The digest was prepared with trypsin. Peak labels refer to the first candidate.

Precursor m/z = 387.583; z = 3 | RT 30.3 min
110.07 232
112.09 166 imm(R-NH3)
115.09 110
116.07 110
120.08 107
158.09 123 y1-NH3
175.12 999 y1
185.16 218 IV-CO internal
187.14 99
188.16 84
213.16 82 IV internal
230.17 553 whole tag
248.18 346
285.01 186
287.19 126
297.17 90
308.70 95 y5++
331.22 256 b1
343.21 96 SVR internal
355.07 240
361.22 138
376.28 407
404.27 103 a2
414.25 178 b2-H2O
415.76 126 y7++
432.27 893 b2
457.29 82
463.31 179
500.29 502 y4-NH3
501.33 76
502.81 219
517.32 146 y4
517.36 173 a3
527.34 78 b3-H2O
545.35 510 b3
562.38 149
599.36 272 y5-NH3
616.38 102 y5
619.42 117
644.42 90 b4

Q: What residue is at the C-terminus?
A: Arginine [R].

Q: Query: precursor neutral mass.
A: The expression (m/z − 1.00728) × 3 evaluates to 1159.727 Da.

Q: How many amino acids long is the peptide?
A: 8 residues.

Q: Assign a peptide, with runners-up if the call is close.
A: (tmt)-TTIVSVRR
Assignment confidence: 0.99